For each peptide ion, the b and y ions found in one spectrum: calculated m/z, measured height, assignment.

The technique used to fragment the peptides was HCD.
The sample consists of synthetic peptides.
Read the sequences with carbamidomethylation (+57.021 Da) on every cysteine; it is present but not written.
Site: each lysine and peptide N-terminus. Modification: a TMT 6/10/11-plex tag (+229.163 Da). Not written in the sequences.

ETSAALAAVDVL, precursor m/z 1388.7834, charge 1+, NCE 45
359.213 | 0.630 [b1]
460.260 | 0.430 [b2]
547.292 | 0.940 [b3]
618.330 | 1.000 [b4]
689.367 | 0.690 [b5]
802.451 | 0.180 [b6]
873.488 | 0.050 [b7]

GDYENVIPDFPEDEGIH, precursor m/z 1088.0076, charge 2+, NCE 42
156.077 | 1.000 [y1]
269.161 | 0.060 [y2]
287.192 | 0.050 [b1]
326.182 | 0.090 [y3]
402.219 | 0.460 [b2]
455.225 | 0.030 [y4]
565.282 | 0.130 [b3]
570.252 | 0.020 [y5]
694.325 | 0.280 [b4]
796.347 | 0.030 [y7]
808.367 | 0.810 [b5]
907.436 | 0.280 [b6]
1020.520 | 0.070 [b7]
1232.600 | 0.020 [b9]

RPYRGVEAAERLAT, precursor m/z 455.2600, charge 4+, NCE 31
120.066 | 0.405 [y1]
191.103 | 0.101 [y2]
193.639 | 0.392 [b1++]
268.168 | 0.101 [b4+++]
287.175 | 0.127 [b5+++]
320.198 | 0.051 [b6+++]
330.687 | 0.025 [y6++]
363.212 | 1.000 [b7+++]
386.891 | 0.203 [b8+++]
401.748 | 0.025 [b4++]
410.570 | 0.215 [b9+++]
453.584 | 0.279 [b10+++]
460.288 | 0.127 [y4]
478.256 | 0.013 [y13+++]
479.793 | 0.025 [b6++]
505.618 | 0.165 [b11+++]
543.312 | 0.076 [b12+++]
544.314 | 0.089 [b7++]
566.992 | 0.127 [b13+++]
579.833 | 0.063 [b8++]
589.330 | 0.266 [y5]
615.351 | 0.038 [b9++]
660.367 | 0.215 [y6]
716.881 | 0.177 [y13++]
731.405 | 0.228 [y7]
860.447 | 0.038 [y8]
959.516 | 0.025 [y9]

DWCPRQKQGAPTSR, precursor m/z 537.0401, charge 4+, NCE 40
175.119 | 0.923 [y1]
230.629 | 0.077 [y4++]
262.151 | 0.077 [y2]
345.197 | 0.923 [b1]
363.199 | 0.077 [y3]
460.251 | 0.539 [y4]
472.734 | 0.154 [b5++]
477.264 | 0.077 [b7+++]
485.618 | 0.154 [y11+++]
531.289 | 0.385 [y5]
538.957 | 0.385 [b9+++]
562.636 | 0.461 [b10+++]
588.310 | 0.308 [y6]
594.987 | 0.154 [b11+++]
600.988 | 1.000 [y13+++]
628.670 | 0.231 [b12+++]
657.681 | 0.385 [b13+++]
691.307 | 0.539 [b3]
716.369 | 0.154 [y7]
727.923 | 0.077 [y11++]

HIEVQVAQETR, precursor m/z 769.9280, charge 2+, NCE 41
175.119 | 0.640 [y1]
276.167 | 0.670 [y2]
367.229 | 1.000 [b1]
405.209 | 0.070 [y3]
418.745 | 0.300 [b5++]
468.279 | 0.040 [b6++]
480.313 | 0.340 [b2]
533.268 | 0.110 [y4]
604.305 | 0.160 [y5]
609.356 | 0.610 [b3]
703.373 | 0.110 [y6]
708.424 | 0.360 [b4]
831.432 | 0.150 [y7]
836.483 | 0.410 [b5]
930.500 | 0.300 [y8]
935.551 | 0.120 [b6]
1006.588 | 0.090 [b7]
1059.543 | 0.360 [y9]
1134.647 | 0.040 [b8]
1172.627 | 0.380 [y10]
1263.689 | 0.030 [b9]

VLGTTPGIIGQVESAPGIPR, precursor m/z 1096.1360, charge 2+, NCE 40
175.119 | 0.110 [y1]
272.172 | 0.250 [y2]
329.239 | 1.000 [b1]
385.256 | 0.040 [y3]
442.323 | 0.410 [b2]
499.344 | 0.360 [b3]
527.288 | 0.040 [y10++]
539.330 | 0.380 [y5]
600.392 | 0.450 [b4]
610.367 | 0.120 [y6]
697.399 | 0.400 [y7]
701.440 | 0.370 [b5]
826.442 | 0.110 [y8]
855.514 | 0.190 [b7]
925.510 | 0.100 [y9]
968.598 | 0.210 [b8]
1053.569 | 0.050 [y10]
1081.682 | 0.090 [b9]
1110.590 | 0.300 [y11]
1138.703 | 0.040 [b10]
1223.674 | 0.220 [y12]
1266.762 | 0.060 [b11]
1336.758 | 0.050 [y13]
1365.830 | 0.020 [b12]
1393.780 | 0.100 [y14]
1490.833 | 0.820 [y15]
1494.873 | 0.020 [b13]
1581.905 | 0.020 [b14]
1591.880 | 0.120 [y16]
1652.942 | 0.020 [b15]
1692.928 | 0.060 [y17]
1749.949 | 0.230 [y18]
1863.033 | 0.210 [y19]

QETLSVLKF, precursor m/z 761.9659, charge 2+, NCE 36
358.229 | 0.700 [b1]
487.271 | 0.700 [b2]
523.344 | 0.750 [y2]
588.319 | 0.700 [b3]
636.428 | 0.750 [y3]
679.426 | 0.850 [b8++]
701.403 | 0.700 [b4]
735.497 | 0.350 [y4]
788.435 | 1.000 [b5]
822.529 | 0.750 [y5]
887.504 | 0.750 [b6]
935.613 | 0.250 [y6]
1000.588 | 0.800 [b7]
1036.660 | 0.450 [y7]
1165.703 | 0.550 [y8]

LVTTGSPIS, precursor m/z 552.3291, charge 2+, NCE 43
219.134 | 0.101 [y2]
316.187 | 0.190 [y3]
343.254 | 0.899 [b1]
442.323 | 0.912 [b2]
543.370 | 0.684 [b3]
644.418 | 0.430 [b4]
701.440 | 1.000 [b5]
788.472 | 0.962 [b6]

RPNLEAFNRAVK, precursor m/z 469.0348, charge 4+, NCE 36
193.639 | 0.091 [b1++]
299.187 | 0.080 [b3++]
351.745 | 0.034 [y4++]
355.729 | 0.045 [b4++]
376.276 | 0.795 [y1]
386.271 | 0.068 [b1]
408.766 | 0.080 [y5++]
420.250 | 0.409 [b5++]
443.253 | 0.273 [b9+++]
455.769 | 0.523 [b6++]
466.932 | 0.057 [b10+++]
475.344 | 0.455 [y2]
482.301 | 0.284 [y6++]
499.954 | 0.057 [b11+++]
517.819 | 1.000 [y7++]
529.303 | 0.307 [b7++]
546.381 | 0.409 [y3]
582.340 | 0.773 [y8++]
586.325 | 0.352 [b8++]
638.882 | 0.159 [y9++]
695.904 | 0.080 [y10++]
744.430 | 0.193 [y11++]
839.494 | 0.034 [b5]
910.531 | 0.057 [b6]
1057.599 | 0.034 [b7]

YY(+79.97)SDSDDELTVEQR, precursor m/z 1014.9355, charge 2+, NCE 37
175.119 | 0.610 [y1]
303.178 | 1.000 [y2]
393.234 | 0.470 [b1]
432.220 | 0.240 [y3]
531.289 | 0.170 [y4]
632.336 | 0.190 [y5]
636.263 | 0.200 [b2]
745.420 | 0.320 [y6]
838.322 | 0.590 [b4]
874.463 | 0.780 [y7]
925.354 | 0.060 [b5]
989.490 | 0.600 [y8]
1040.381 | 0.310 [b6]
1104.517 | 0.080 [y9]
1155.408 | 0.460 [b7]
1191.549 | 0.480 [y10]
1284.451 | 0.240 [b8]
1393.608 | 0.080 [y12]
1397.535 | 0.080 [b9]

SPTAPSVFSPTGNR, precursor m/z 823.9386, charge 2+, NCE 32
175.119 | 0.310 [y1]
317.202 | 1.000 [b1]
515.303 | 0.300 [b3]
531.272 | 0.030 [y10++]
544.284 | 0.120 [y5]
566.791 | 0.030 [y11++]
586.340 | 0.450 [b4]
631.316 | 0.110 [y6]
665.841 | 0.050 [y13++]
770.425 | 0.140 [b6]
778.384 | 0.150 [y7]
869.493 | 0.100 [b7]
877.453 | 0.040 [y8]
964.485 | 0.070 [y9]
1016.561 | 0.120 [b8]
1061.537 | 0.720 [y10]
1103.593 | 0.240 [b9]
1132.575 | 0.210 [y11]
1330.675 | 0.950 [y13]
1472.758 | 0.120 [b13]

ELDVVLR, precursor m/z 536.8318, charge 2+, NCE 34
175.119 | 0.820 [y1]
288.203 | 0.050 [y2]
359.213 | 0.180 [b1]
387.271 | 0.030 [y3]
472.297 | 0.070 [b2]
486.340 | 0.860 [y4]
587.324 | 1.000 [b3]
601.367 | 0.070 [y5]
686.392 | 0.520 [b4]
714.451 | 0.160 [y6]
785.461 | 0.580 [b5]
898.545 | 0.190 [b6]

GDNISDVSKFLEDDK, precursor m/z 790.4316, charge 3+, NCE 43
287.192 | 0.170 [b1]
376.276 | 1.000 [y1]
402.219 | 0.800 [b2]
491.303 | 0.440 [y2]
516.262 | 0.580 [b3]
606.330 | 0.110 [y3]
629.346 | 0.160 [b4]
687.885 | 0.080 [b9++]
716.378 | 0.090 [b5]
720.411 | 0.020 [y8++]
735.372 | 0.100 [y4]
761.419 | 0.050 [b10++]
769.945 | 0.020 [y9++]
827.459 | 0.020 [y10++]
831.405 | 0.560 [b6]
848.456 | 0.100 [y5]
870.975 | 0.020 [y11++]
930.473 | 0.090 [b7]
995.525 | 0.060 [y6]
997.510 | 0.020 [b14++]
1017.505 | 0.050 [b8]